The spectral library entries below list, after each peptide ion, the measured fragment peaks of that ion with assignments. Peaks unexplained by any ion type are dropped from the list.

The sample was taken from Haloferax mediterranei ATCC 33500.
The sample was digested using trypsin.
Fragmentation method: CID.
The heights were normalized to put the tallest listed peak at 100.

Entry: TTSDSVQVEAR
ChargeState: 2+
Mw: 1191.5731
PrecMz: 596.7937
peak_list:
- [175.1086, 46, "a2"]
- [185.0923, 21, "b2-H2O"]
- [203.1021, 100, "b2"]
- [246.1533, 18, "y2"]
- [272.1212, 14, "b3-H2O"]
- [375.1992, 34, "y3"]
- [385.7077, 27, "y7-H2O^2"]
- [474.2664, 30, "y4"]
- [486.7467, 23, "y9-H2O^2"]
- [492.1869, 15, "b5"]
- [546.2766, 25, "y10^2"]
- [573.2450, 13, "b6-H2O"]
- [587.7872, 13, "p-H2O^2"]
- [591.2507, 13, "b6"]
- [602.3230, 48, "y5"]
- [701.3882, 16, "y6"]
- [771.3948, 20, "y7-NH3"]
- [788.4273, 15, "y7"]
- [801.3777, 11, "b8-NH3"]
- [903.4429, 28, "y8"]
- [990.4833, 95, "y9"]
Chance of being right: 0.99

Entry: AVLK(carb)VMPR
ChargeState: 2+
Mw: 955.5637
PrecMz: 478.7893
peak_list:
- [72.0803, 22, "imm. V"]
- [86.0975, 44, "imm. L/I"]
- [143.1155, 52, "a2"]
- [171.1121, 94, "b2"]
- [175.1181, 45, "y1"]
- [219.1469, 60, "b4-H2O^2"]
- [255.1422, 25, "y2-NH3"]
- [272.1722, 72, "y2"]
- [284.1970, 39, "b3"]
- [393.7318, 39, "y6^2"]
- [403.2119, 89, "y3"]
- [502.2814, 100, "y4"]
- [673.3766, 41, "y5"]
- [786.4641, 46, "y6"]
Chance of being right: 0.90